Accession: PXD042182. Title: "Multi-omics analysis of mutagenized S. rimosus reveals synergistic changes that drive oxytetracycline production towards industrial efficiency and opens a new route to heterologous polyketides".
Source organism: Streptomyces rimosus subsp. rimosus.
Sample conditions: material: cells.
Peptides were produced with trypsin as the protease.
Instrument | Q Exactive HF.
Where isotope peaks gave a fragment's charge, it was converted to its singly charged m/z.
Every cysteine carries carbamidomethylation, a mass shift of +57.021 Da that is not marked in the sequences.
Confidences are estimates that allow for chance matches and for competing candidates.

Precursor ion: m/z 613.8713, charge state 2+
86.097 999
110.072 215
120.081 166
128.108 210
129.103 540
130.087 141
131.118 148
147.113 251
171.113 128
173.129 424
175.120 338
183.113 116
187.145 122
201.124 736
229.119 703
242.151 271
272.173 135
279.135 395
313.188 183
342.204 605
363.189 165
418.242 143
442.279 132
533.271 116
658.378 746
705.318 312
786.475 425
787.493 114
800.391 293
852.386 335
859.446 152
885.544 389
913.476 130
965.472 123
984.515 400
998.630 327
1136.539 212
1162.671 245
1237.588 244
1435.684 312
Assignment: DLLVKPVVSEK (high)
PTMs: none
Calculated monoisotopic mass: 1225.7282 Da
Error: -0.1 ppm
Matched intensity: 50%
Bond coverage: 6 of 10
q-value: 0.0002
Protein match: Large ribosomal subunit protein uL23 (rplW, A0ABY3Z422)
Observed mass: 1225.728 Da
Annotated peaks: {"immonium L/I": 86.10, "y1-H2O": 129.10, "y1-NH3": 130.09, "y1": 147.11, "a2": 201.12, "b2": 229.12, "b3": 342.20, "y3": 363.19, "y6": 658.38, "y7": 786.48, "y8": 885.54, "y9": 998.63}